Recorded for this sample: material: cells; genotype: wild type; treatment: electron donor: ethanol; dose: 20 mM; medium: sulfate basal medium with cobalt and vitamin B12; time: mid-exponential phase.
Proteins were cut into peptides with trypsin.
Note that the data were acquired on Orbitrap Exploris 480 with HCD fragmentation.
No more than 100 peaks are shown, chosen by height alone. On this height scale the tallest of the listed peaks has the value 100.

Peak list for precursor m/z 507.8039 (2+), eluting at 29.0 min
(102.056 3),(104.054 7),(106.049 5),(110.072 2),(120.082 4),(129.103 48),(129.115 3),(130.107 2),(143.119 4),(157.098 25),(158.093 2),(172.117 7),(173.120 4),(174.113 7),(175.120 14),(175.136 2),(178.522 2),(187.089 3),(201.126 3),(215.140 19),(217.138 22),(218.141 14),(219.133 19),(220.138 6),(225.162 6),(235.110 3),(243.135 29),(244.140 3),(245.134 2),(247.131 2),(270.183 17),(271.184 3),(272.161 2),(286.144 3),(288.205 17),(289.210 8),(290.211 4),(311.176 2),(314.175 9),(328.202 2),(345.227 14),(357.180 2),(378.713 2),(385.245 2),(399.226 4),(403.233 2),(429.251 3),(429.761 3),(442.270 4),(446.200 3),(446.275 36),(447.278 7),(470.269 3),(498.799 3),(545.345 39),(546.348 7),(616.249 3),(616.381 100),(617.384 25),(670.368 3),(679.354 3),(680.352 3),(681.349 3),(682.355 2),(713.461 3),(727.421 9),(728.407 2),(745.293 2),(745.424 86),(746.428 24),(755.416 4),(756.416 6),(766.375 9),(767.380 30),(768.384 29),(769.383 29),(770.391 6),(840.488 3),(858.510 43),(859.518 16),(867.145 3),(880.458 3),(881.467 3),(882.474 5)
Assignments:
175.120	y1 +R
288.205	y2 +L
345.227	y3 +G
446.275	y4 +T
545.345	y5 +V
616.381	y6 +A
745.424	y7 +E
858.510	y8 +L
429.761	y8²⁺
157.098	b2 +GV
270.183	b3 +L
399.226	b4 +E
470.269	b5 +A
840.488	b9
158.093	y1-NH3
328.202	y3-NH3
429.251	y4-NH3
727.421	y7-H2O
129.103	a2
442.270	a5
498.799	p-H2O²⁺
201.126	internal VT
215.140	internal LE-CO
243.135	internal LE
272.161	internal AVT
314.175	internal LEA
102.056	immonium E
129.115	immonium R
130.107	a2+i
244.140	internal LE+i
271.184	b3+i
447.278	y4+i
546.348	y5+i
617.384	y6+i
746.428	y7+i
859.518	y8+i
Peptide: GVLEAVTGLR
Confidence: 99%
Molecular formula: C44H79N13O14
Backbone bonds with an ion: 8 of 9
Protein match: LemA family protein (C3Y92_09785, A0A4P6HQI8)
Position in protein: 66-75
Observed mass: 1013.593 Da
Order not shown by the fragments: G1-V2